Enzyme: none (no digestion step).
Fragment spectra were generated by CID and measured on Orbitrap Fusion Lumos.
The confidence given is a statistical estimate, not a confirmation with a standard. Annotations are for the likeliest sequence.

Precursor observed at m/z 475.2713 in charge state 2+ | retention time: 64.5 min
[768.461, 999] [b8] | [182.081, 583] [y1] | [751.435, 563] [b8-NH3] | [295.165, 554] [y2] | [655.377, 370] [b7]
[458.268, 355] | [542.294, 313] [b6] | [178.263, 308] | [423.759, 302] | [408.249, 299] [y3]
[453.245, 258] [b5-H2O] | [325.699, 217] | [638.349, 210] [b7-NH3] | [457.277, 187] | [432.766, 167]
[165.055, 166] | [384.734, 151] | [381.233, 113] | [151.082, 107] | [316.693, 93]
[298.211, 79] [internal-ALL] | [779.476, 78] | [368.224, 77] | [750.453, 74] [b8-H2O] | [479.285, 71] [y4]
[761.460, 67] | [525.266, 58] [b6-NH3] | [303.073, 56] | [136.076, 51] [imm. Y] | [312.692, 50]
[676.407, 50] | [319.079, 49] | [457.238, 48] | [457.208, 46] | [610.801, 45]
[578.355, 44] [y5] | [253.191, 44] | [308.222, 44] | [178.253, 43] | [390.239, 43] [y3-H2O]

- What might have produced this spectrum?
  VANSVALLY
Reliability: secure
Close rivals: none